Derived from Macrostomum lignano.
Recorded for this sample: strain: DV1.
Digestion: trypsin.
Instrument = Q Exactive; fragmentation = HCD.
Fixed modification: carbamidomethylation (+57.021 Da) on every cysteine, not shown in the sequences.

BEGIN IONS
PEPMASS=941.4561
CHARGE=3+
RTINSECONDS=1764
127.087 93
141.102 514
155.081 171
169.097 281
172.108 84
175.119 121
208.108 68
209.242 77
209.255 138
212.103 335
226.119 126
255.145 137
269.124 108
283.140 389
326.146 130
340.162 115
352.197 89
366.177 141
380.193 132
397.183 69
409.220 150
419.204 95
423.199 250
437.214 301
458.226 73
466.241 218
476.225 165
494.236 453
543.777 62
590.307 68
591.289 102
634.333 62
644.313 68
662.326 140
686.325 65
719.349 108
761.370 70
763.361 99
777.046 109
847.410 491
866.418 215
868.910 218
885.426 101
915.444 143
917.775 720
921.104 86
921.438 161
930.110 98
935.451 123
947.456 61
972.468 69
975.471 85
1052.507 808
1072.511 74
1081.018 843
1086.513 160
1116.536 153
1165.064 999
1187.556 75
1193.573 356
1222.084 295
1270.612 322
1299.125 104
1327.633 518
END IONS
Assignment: APGGPGGPAGPGGRPGGPGPSTGGGPGGGGPGGFGR [98%]
Monoisotopic mass: 2821.3393 Da | Mass error: +2.5 ppm | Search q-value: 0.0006 | Source protein: 40S ribosomal protein S26 (BOX15_Mlig020824g1, A0A267E2C9) | Residues the ladder does not order: P11-G12, G13-R14, P15-G17, P18-G19, P20-S21, P26-G27, P31-G35
Fragment annotation: 127.087 (internal-PG-CO), 141.102 (a_2), 155.081 (internal-PG), 169.097 (b_2), 175.119 (y_1), 208.108 (b_3-H2O), 212.103 (internal-PGG), 226.119 (b_3), 255.145 (a_4), 269.124 (internal-GGPG), 283.140 (b_4), 326.146 (internal-PGGGG), 352.197 (a_5), 366.177 (internal-PGGPG), 380.193 (b_5), 409.220 (a_6), 419.204 (b_6-H2O), 423.199 (internal-PGGPGG), 437.214 (b_6), 458.226 (y_11(2+)), 466.241 (a_7), 476.225 (b_7-H2O), 494.236 (b_7), 543.777 (b_14(2+)), 590.307 (y_6), 591.289 (b_8), 634.333 (a_9), 644.313 (b_9-H2O), 662.326 (b_9), 686.325 (y_17(2+)), 719.349 (b_10), 761.370 (y_9), 763.361 (y_19(2+)), 866.418 (y_33(3+)), 885.426 (y_34(3+)), 915.444 (y_11), 917.775 (y_35(3+)), 935.451 (precursor-H2O(3+)), 972.468 (y_12), 975.471 (y_24(2+)), 1052.507 (y_26(2+)), 1072.511 (y_27-NH3(2+)), 1081.018 (y_27(2+)), 1086.513 (y_14), 1116.536 (y_28(2+)), 1165.064 (y_29(2+)), 1187.556 (y_15), 1193.573 (y_30(2+)), 1222.084 (y_31(2+)), 1270.612 (y_32(2+)), 1299.125 (y_33(2+)), 1327.633 (y_34(2+))